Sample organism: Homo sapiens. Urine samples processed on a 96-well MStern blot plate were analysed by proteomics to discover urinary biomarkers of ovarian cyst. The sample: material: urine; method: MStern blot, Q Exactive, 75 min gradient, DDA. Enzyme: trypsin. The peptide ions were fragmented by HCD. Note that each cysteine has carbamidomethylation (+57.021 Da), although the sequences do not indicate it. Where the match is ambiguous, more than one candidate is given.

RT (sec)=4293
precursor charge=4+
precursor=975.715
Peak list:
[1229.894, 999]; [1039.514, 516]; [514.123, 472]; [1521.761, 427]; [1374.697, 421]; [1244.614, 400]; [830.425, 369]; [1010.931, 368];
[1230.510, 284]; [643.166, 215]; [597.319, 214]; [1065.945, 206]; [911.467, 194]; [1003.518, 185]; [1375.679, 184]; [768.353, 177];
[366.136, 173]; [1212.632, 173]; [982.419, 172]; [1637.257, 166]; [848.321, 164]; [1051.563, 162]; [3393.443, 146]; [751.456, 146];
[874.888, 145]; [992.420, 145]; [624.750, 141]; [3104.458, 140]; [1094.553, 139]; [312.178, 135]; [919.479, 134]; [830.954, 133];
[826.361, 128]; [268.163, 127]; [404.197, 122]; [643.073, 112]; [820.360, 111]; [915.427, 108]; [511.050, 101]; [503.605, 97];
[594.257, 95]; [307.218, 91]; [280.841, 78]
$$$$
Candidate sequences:
- IVGGWECEQHSQPWQAALYHFSTFQCGGILVHR with an M+1 precursor - low
Measured neutral mass: 3898.831 Da (M+1 peak)
Fragment ions:
- 312.178: y(2)
- 751.456: y(7)
- 1003.518: y(17)++
- 1094.553: y(19)-NH3++
- 1244.614: y(21)++
- 1374.697: y(12)
- 1521.761: y(13)